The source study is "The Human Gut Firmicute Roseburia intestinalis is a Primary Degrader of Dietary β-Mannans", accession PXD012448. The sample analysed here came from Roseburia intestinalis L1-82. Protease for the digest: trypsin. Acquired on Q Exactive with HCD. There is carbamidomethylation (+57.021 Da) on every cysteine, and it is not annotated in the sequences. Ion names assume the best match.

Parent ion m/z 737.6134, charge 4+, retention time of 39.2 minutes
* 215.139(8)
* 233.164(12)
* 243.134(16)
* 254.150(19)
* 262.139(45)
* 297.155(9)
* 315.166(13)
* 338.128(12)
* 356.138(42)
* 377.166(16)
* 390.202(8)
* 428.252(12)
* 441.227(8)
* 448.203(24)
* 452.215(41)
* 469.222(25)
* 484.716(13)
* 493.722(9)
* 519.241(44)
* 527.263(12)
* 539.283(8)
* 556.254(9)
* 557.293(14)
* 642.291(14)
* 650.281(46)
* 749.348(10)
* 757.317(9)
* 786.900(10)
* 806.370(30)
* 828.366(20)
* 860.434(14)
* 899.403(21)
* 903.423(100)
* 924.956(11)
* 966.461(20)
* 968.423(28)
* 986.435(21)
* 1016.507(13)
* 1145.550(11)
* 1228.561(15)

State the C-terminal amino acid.
K, that is, lysine.

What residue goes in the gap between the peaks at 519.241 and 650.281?
The match is methionine (M): gap 131.040, residue mass 131.040.

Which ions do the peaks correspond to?
903.423 y9+, 650.281 y6+, 262.139 y2+, 519.241 y5+, 356.138 b3+, 452.215 y9++, 806.370 y8+, 968.423 b11-H2O+, 469.222 b4+, 448.203 y4+, 986.435 b11+, 899.403 b10+, 828.366 b9+, 966.461 b19++, 254.150 int(PGV), 243.134 int(LE), 377.166 y3+, 1228.561 b13+, 860.434 y16++, 1016.507 y10+, 315.166 int(EGK), 484.716 b11-H2O++, 338.128 b3-H2O+, 428.252 int(LEGK), 527.263 int(PGVMAA), 1145.550 y11+, 924.956 y17++, 749.348 y7+, 786.900 y15++, 556.254 b5+, 297.155 int(EGK-H2O), 493.722 b11++, 390.202 int(LEF), 441.227 a4+, 215.139 int(LE-CO)

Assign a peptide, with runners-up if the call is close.
#1 MSHISTGGGASLEFLEGKELPGVMAADDK [99%]

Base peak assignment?
m/z 903.423 is y9+: the last 9 residues (PGVMAADDK), charge 1+.

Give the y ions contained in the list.
y2, y3, y4, y5, y6, y7, y8, y9, y10, y11, y15, y16 and y17.